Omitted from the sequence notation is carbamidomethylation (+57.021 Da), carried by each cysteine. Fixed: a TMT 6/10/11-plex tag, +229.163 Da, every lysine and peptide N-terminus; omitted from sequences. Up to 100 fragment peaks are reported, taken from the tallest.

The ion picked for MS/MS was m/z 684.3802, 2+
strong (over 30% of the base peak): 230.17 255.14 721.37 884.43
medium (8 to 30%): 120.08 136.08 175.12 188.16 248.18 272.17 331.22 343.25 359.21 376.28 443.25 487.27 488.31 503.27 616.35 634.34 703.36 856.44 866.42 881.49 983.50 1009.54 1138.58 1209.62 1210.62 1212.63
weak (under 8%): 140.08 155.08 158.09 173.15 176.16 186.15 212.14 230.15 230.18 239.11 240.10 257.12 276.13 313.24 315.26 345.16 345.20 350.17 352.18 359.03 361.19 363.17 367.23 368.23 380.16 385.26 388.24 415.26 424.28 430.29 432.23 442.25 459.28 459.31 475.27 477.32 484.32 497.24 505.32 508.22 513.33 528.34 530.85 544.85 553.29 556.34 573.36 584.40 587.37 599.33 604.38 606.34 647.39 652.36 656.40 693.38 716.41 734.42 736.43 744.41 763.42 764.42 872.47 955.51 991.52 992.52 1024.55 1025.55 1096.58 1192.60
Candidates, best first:
1. EQFSYVLPR, 0.99
Mods: only the fixed ones
Molecular formula: C61[13C]4H99N14[15N]O17
Calculated mass: 1366.7448 Da
Precursor mass error: +0.8 ppm
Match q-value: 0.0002
Neutral mass: 1366.746 Da
Marked peaks: 175.12 is y1+; 272.17 is y2+; 385.26 is y3+; 484.32 is y4+; 647.39 is y5+; 734.42 is y6+; 881.49 is y7+; 1009.54 is y8+; 359.21 is b1+; 487.27 is b2+; 634.34 is b3+; 721.37 is b4+; 884.43 is b5+; 983.50 is b6+; 1096.58 is b7+; 158.09 is y1-NH3+; 255.14 is y2-NH3+; 368.23 is y3-NH3+; 716.41 is y6-H2O+; 992.52 is y8-NH3+; 703.36 is b4-H2O+; 866.42 is b5-H2O+; 331.22 is a1+; 459.28 is a2+; 606.34 is a3+; 693.38 is a4+; 856.44 is a5+; 955.51 is a6+; 276.13 is int. QF; 345.16 is int. QFS-H2O; 350.17 is int. SYV; 363.17 is int. QFS; 497.24 is int. FSYV; 120.08 is imm. F; 136.08 is imm. Y; 230.17 is tag ion

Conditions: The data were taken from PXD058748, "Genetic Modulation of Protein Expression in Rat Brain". The sample is from Rattus norvegicus. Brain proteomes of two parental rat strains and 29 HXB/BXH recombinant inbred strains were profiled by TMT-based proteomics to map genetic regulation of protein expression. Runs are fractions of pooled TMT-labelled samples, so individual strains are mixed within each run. The sample: material: whole brain. The protease used was trypsin. Fragmentation by HCD; spectra measured on Orbitrap Fusion.